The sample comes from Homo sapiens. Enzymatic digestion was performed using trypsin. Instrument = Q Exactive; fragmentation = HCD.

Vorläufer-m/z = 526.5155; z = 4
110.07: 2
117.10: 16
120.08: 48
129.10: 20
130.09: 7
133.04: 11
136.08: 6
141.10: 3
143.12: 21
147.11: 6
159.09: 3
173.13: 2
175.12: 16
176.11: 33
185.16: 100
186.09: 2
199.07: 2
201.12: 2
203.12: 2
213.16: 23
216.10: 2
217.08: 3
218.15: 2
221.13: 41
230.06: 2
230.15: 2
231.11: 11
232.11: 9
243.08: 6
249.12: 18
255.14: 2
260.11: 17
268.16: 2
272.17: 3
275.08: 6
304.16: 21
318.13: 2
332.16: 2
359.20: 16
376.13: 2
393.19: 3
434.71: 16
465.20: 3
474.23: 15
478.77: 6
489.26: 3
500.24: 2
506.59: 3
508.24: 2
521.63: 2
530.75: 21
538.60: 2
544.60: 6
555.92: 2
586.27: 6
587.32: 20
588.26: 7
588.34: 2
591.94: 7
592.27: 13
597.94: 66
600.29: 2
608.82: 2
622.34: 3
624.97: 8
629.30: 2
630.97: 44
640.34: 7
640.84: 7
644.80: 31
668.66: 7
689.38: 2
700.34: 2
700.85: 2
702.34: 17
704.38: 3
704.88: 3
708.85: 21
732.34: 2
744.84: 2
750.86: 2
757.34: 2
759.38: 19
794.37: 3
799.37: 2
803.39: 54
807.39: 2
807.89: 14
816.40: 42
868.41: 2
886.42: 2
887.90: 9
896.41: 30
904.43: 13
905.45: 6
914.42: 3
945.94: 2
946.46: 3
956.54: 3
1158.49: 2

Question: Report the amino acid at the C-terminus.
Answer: Arginine, written R.

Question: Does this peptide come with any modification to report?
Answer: Yes, list carbamidomethylation on C4.

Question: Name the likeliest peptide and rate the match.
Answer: VIVC(+57.02)NTKLDNNWGREER (prob. 0.99)

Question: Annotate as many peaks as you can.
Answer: {"175.12": "y1", "304.16": "y2", "946.46": "y7", "530.75": "y8^2+", "588.26": "y9^2+", "644.80": "y10^2+", "708.85": "y11^2+", "759.38": "y12^2+", "506.59": "y12^3+", "816.40": "y13^2+", "544.60": "y13^3+", "896.41": "y14^2+", "597.94": "y14^3+", "945.94": "y15^2+", "630.97": "y15^3+", "668.66": "y16^3+", "213.16": "b2", "629.30": "y5-17", "1158.49": "y9-17", "700.34": "y11-17^2+", "750.86": "y12-17^2+", "807.39": "y13-18^2+", "807.89": "y13-17^2+", "887.90": "y14-17^2+", "185.16": "a2", "216.10": "NT internal", "230.15": "TK internal", "232.11": "VC(+57.02)-28 internal", "260.11": "VC(+57.02) internal", "275.08": "C(+57.02)N internal", "376.13": "C(+57.02)NT internal", "133.04": "immonium C(cam)", "159.09": "immonium W"}
Probable co-eluting peptide: FTTDLDSPR, charge 2, m/z 526.26; its peaks: b2 249.12, y2 272.17, y3 359.20, y4 474.23, y5 587.32, y6 702.34, y7 803.39, y8 904.43